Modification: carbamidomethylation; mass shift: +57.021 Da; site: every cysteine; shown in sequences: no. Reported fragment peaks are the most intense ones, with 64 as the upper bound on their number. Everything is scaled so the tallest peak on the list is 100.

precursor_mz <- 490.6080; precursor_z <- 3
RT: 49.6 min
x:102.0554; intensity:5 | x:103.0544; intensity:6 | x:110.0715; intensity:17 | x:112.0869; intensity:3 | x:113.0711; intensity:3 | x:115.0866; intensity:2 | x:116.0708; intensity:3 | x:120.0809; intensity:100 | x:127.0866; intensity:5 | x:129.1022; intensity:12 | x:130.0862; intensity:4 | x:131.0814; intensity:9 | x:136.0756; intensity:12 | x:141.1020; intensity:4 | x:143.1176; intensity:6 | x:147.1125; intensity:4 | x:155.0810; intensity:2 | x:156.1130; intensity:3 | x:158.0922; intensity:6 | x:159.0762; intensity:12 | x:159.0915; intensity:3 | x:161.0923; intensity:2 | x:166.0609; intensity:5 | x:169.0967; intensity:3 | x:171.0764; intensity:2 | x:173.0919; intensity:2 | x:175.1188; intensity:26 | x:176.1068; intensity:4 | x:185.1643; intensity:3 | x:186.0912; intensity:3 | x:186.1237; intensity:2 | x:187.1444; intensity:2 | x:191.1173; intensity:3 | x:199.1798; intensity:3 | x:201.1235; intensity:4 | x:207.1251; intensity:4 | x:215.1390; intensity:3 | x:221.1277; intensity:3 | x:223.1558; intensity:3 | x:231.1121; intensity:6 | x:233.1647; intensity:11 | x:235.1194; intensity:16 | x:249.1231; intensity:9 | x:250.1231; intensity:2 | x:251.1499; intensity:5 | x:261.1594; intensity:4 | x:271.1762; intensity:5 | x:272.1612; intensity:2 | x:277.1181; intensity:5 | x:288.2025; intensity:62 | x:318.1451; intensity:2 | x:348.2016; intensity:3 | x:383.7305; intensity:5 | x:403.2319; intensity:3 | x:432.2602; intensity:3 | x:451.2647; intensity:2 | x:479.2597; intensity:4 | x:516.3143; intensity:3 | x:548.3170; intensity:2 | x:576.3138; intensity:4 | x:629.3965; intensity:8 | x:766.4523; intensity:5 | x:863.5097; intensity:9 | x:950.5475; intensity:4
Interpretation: TGLFTSPHLIDIR
P(correct): 0.99
Monoisotopic mass: 1468.8038 Da
Precursor error: -1.1 ppm
Bonds covered: 10 of 12
Annotated peaks: imm(H) (110.0715), imm(R-NH3) (112.0869), imm(F) (120.0809), a2 (131.0814), y1-NH3 (158.0922), b2 (159.0762), y1 (175.1188), PH-CO internal (207.1251), FT-CO internal (221.1277), HL-CO internal (223.1558), FT-H2O internal (231.1121), LF-CO internal (233.1647), PH internal (235.1194), FT internal (249.1231), HL internal (251.1499), LF internal (261.1594), y2-NH3 (271.1762), b3 (272.1612), y2 (288.2025), PHL internal (348.2016), y6++ (383.7305), y3 (403.2319), y7++ (432.2602), HLID internal (479.2597), y4 (516.3143), PHLID internal (576.3138), y5 (629.3965), y6 (766.4523), y7 (863.5097), y8 (950.5475)

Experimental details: The enzyme used for digestion was trypsin. Note that fragmentation was by HCD.